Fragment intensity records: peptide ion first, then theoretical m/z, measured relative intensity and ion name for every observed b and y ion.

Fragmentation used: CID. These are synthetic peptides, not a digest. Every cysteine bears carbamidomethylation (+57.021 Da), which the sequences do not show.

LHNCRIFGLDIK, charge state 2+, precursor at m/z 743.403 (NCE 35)
-----
251.150   9 b2
260.197   28 y2
346.703   1 y6++
365.193   2 b3
375.224   8 y3
397.708   1 b6++
403.245   1 y7++
471.242   7 b7++
481.295   1 y8++
488.308   2 y4
499.753   3 b8++
525.224   1 b4
545.329   10 y5
556.295   7 b9++
613.809   93 b10++
618.332   10 y10++
670.351   43 b11++
681.325   8 b5
686.861   16 y11++
692.398   11 y6
794.409   7 b6
805.482   3 y7
941.477   14 b7
961.583   2 y8
998.499   5 b8
1111.583   20 b9
1121.614   4 y9
1226.610   100 b10
1235.656   16 y10
1339.694   12 b11
-----

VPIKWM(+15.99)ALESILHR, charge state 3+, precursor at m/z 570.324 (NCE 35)
-----
175.119   13 y1
197.128   9 b2
213.135   12 y3++
310.213   17 b3
312.178   27 y2
313.193   13 y5++
377.714   10 y6++
386.215   10 b6++
421.733   18 b7++
425.262   66 y3
438.307   14 b4
469.775   28 y8++
478.275   32 b8++
538.346   75 y4
542.797   100 b9++
586.313   17 b10++
624.387   14 b5
625.378   61 y5
636.332   33 y10++
642.855   97 b11++
699.397   17 b12++
700.379   45 y11++
754.421   80 y6
756.921   86 y12++
767.926   22 b13++
771.422   9 b6
805.448   100 y13++
842.459   19 b7
867.505   19 y7
938.542   11 y8
955.543   16 b8
1084.586   6 b9
1085.577   3 y9
1171.618   2 b10
1271.656   1 y10
1284.702   1 b11
1399.751   1 y11
-----

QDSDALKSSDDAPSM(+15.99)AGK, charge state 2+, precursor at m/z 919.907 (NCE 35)
-----
275.171   2 y3
422.207   5 y4
446.152   4 b4
454.195   1 y9++
509.239   3 y5
517.189   3 b5
524.233   1 b10++
605.274   10 y12++
606.292   40 y6
617.265   1 b12++
630.273   7 b6
661.816   3 y13++
677.329   100 y7
697.335   29 y14++
709.307   1 b14++
754.849   3 y15++
758.368   4 b7
782.825   1 b15++
792.356   50 y8
798.365   82 y16++
845.400   8 b8
846.854   11 b17++
855.878   25 y17++
907.383   8 y9
932.432   1 b9
994.415   12 y10
1047.459   18 b10
1081.447   51 y11
1162.486   33 b11
1209.542   23 y12
1233.523   17 b12
1322.626   3 y13
1330.576   2 b13
1393.663   9 y14
1417.608   1 b14
1595.722   3 y16
1635.680   1 b16
1692.702   3 b17
1710.749   1 y17
-----

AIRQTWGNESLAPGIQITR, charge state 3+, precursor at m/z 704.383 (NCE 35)
-----
235.148   1 b4++
259.158   1 y4++
276.167   1 y2
341.230   1 b3
344.211   1 y6++
389.251   2 y3
392.737   33 y7++
407.222   1 b7++
428.256   9 y8++
464.243   1 b8++
469.288   1 b4
484.798   1 y9++
517.309   7 y4
528.314   4 y10++
528.765   4 b9++
570.336   2 b5
572.281   9 b10++
592.835   1 y11++
628.823   21 b11++
630.393   8 y5
664.341   100 b12++
678.367   3 y13++
687.415   13 y6
712.868   1 b13++
741.378   3 b14++
756.415   3 b6
771.407   1 y14++
784.468   94 y7
813.437   3 b7
855.505   27 y8
861.950   5 b16++
885.960   1 y16++
927.480   1 b8
964.011   1 y17++
968.589   5 y9
969.016   5 b18++
1020.553   1 y18++
1055.621   3 y10
1056.522   4 b9
1143.554   2 b10
1184.663   1 y11
1256.638   4 b11
1327.675   10 b12
1424.728   1 b13
1594.834   1 b15
-----

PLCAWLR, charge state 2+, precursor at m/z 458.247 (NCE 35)
-----
175.119   3 y1
211.144   16 b2
288.203   4 y2
353.179   4 y5++
371.175   14 b3
409.721   3 y6++
442.212   4 b4
474.282   10 y3
545.319   25 y4
628.291   2 b5
705.350   100 y5
741.375   3 b6
818.434   14 y6
-----

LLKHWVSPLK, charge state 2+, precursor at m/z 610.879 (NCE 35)
-----
227.175   3 b2
260.197   3 y2
272.179   6 y5++
355.270   5 b3
357.250   15 y3
365.218   2 y6++
389.242   1 b6++
433.748   32 y7++
444.282   32 y4
481.285   7 b8++
492.329   5 b4
497.795   48 y8++
537.827   17 b9++
543.350   19 y5
554.337   15 y9++
678.409   10 b5
729.429   49 y6
777.477   23 b6
864.509   14 b7
866.488   100 y7
961.562   5 b8
994.583   17 y8
1074.646   16 b9
1107.667   1 y9
-----

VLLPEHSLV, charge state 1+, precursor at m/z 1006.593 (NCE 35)
-----
318.202   1 y3
326.244   1 b3
423.297   1 b4
455.261   15 y4
552.339   1 b5
584.304   1 y5
681.357   100 y6
689.398   25 b6
776.430   48 b7
794.441   31 y7
889.514   66 b8
907.525   3 y8
-----

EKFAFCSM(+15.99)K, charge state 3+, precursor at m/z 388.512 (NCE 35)
-----
147.113   3 y1
191.094   3 y3++
203.110   1 b3++
238.629   1 b4++
258.145   1 b2
271.109   47 y4++
294.148   3 y2
312.163   26 b5++
344.643   26 y5++
380.162   6 y6++
381.180   79 y3
392.178   1 b6++
405.213   1 b3
435.694   1 b7++
453.696   5 y7++
476.250   8 b4
509.212   2 b8++
517.744   2 y8++
541.211   100 y4
623.319   10 b5
688.279   3 y5
-----

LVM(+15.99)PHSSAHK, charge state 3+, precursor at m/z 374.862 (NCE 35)
-----
147.113   3 y1
178.108   1 y3++
213.160   39 b2
221.624   1 y4++
265.140   2 y5++
284.172   4 y2
297.657   9 b5++
333.670   32 y6++
341.173   4 b6++
355.209   2 y3
360.195   11 b3
382.196   12 y7++
420.208   1 b8++
442.241   2 y4
455.714   100 y8++
457.248   2 b4
488.737   18 b9++
505.248   37 y9++
529.273   6 y5
594.307   1 b5
666.332   5 y6
763.385   4 y7
839.408   1 b8
-----